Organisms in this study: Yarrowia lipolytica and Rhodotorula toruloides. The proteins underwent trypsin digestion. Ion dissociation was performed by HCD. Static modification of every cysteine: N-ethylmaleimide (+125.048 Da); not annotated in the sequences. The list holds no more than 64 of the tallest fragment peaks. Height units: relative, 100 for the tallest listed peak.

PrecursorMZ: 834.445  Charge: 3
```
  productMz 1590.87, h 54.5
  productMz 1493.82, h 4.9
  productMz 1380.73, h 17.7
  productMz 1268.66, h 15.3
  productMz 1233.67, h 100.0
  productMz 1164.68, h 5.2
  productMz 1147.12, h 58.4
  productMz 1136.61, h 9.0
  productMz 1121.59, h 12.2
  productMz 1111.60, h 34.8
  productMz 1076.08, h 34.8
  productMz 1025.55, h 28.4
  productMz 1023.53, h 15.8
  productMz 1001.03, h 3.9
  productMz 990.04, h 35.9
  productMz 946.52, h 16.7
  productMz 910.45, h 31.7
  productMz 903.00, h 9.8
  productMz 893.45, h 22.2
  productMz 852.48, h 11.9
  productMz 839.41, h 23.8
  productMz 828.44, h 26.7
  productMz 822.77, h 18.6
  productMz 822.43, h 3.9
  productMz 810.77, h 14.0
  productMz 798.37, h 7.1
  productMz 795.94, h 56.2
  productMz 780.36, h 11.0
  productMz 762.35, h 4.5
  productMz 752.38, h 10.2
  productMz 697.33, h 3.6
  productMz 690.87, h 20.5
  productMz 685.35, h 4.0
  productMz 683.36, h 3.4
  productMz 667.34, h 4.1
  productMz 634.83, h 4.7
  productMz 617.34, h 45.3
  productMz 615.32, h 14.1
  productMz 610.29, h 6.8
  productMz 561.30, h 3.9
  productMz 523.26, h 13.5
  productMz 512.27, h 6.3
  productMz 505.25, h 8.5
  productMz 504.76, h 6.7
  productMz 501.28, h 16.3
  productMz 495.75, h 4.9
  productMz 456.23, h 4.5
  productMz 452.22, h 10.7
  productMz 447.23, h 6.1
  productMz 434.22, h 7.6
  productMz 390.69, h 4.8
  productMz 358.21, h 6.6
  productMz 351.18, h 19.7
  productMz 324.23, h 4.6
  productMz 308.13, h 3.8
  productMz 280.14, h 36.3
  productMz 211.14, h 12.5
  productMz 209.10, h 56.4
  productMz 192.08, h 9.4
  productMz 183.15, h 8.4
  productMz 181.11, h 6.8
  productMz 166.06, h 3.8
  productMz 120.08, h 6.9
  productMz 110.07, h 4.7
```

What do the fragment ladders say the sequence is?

Precursor m/z 834.445, charge 3+, neutral mass 2500.313 Da.

y series from the C-terminal end, starting value H2O + H+ (19.018):
y? 501.28: +482.26 = an unresolved gap
y? 615.32: +114.04 = N
y? 752.38: +137.06 = H
y? 839.41: +87.03 = S
y? 910.45: +71.04 = A
y? 1023.53: +113.08 = L/I
y? 1136.61: +113.08 = L/I
y? 1233.67: +97.06 = P
y? 1380.73: +147.06 = F
y? 1493.82: +113.09 = L/I
y? 1590.87: +97.05 = P
Mass difference, last y ion to MH+: 910.45 = an unresolved gap

In the b series, reading runs from the N-terminus and begins at a proton (1.007):
b2 209.10: +208.09 = possibly A + H
b3 280.14: +71.04 = A
b4 351.18: +71.04 = A
b5 452.22: +101.04 = T
b6 523.26: +71.04 = A
b7 610.29: +87.03 = S
b8 697.33: +87.04 = S
b9 798.37: +101.04 = T
b? 1121.59: +323.22 = an unresolved gap
b? 1268.66: +147.07 = F

The complement of y 1590.87 lies 113.09 from b 798.37: L/I

Combined: (208.09 Da)AATASSTLPLFPLLASHN(482.26 Da). These steps give only the mass of each gap. L is written for L/I.

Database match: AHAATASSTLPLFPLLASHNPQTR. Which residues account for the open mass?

- AH: calculated 208.096, observed 208.09
- PQTR: calculated 482.260, observed 482.26
Peptide mass: 2500.319 Da (calculated).

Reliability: very strong
Matched peaks:
mz,ion
110.07,immonium H
120.08,immonium F
181.11,a2
183.15,int LP-CO
209.10,b2
211.14,int LP
280.14,b3
324.23,int LPL
351.18,b4
358.21,int PLF
390.69,b9-H2O^2
434.22,b5-H2O
447.23,b10-H2O^2
452.22,b5
456.23,b10^2
495.75,b11-H2O^2
501.28,y4
504.76,b11^2
505.25,b6-H2O
512.27,y9^2
523.26,b6
561.30,b12^2
610.29,b7
615.32,y5
617.34,y11^2
634.83,b13^2
683.36,b14^2
690.87,y12^2
697.33,b8
752.38,y6
780.36,b9-H2O
795.94,y14^2
798.37,b9
810.77,y23^3
828.44,precursor-H2O^3
839.41,y7
852.48,y15^2
893.45,b10-H2O
903.00,y16^2
910.45,y8
946.52,y17^2
990.04,y18^2
1001.03,b20^2
1023.53,y9
1025.55,y19^2
1076.08,y20^2
1111.60,y21^2
1121.59,b12
1136.61,y10
1147.12,y22^2
1233.67,y11
1268.66,b13
1380.73,y12
1493.82,y13
1590.87,y14